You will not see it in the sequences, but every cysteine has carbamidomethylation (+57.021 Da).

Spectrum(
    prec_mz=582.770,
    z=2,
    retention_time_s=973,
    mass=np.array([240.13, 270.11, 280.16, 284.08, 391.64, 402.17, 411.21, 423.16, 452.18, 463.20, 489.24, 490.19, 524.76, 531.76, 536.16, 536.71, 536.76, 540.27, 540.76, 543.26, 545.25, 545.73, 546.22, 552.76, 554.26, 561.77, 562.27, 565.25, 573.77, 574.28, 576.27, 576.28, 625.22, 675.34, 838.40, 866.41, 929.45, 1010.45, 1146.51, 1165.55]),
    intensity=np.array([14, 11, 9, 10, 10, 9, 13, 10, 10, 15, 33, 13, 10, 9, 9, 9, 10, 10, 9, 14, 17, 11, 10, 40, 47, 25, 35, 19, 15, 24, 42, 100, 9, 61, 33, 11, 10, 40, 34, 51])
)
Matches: {"GPGDYVSQADR": "very strong"}
Chemical formula: C48H73N15O19 | Calculated mass: 1163.5207 Da | Intensity explained: 41% | Cleavages seen: 6 of 10 | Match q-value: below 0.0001 | Measured neutral mass: 1163.525 Da
Labelled peaks: 489.24 is y4 | 490.19 is b5 | 545.25 is y10-H2O^2 | 554.26 is y10^2 | 573.77 is parent-H2O^2 | 576.28 is y5 | 675.34 is y6 | 838.40 is y7 | 1010.45 is y9

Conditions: Species sampled: Brucella abortus. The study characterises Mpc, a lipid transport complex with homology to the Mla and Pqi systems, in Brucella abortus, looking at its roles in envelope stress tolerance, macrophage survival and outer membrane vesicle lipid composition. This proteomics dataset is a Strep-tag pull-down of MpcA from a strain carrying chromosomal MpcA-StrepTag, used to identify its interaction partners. The proteins underwent trypsin digestion. Data were collected on timsTOF Pro.